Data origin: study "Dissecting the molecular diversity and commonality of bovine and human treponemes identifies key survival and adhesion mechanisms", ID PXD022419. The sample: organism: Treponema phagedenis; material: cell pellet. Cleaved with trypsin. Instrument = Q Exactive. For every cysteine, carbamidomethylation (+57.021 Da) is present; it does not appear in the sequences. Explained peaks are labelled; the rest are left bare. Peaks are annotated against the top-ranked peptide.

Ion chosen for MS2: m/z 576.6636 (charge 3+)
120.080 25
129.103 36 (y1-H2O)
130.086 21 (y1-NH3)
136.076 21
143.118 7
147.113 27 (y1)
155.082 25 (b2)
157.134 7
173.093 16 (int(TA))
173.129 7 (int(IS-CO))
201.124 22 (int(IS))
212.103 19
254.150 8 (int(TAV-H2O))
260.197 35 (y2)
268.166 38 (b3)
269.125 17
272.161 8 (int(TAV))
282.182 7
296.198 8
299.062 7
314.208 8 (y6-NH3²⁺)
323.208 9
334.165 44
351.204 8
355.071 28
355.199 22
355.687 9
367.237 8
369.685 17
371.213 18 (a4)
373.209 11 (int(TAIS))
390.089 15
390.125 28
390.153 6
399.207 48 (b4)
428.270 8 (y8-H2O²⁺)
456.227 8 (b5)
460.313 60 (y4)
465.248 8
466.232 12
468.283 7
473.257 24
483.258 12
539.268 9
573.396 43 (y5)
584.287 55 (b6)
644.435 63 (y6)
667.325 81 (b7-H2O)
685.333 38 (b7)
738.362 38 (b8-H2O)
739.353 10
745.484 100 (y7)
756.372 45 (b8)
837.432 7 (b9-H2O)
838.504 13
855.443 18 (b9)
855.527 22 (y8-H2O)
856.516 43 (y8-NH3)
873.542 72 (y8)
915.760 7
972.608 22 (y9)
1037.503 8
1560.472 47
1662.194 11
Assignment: PGLMGQTAVQTAISILK
P(correct): 0.99
Also possible: none close
Calculated monoisotopic mass: 1726.9651 Da
Mass error: +2.2 ppm
Cleavages seen: 14 of 16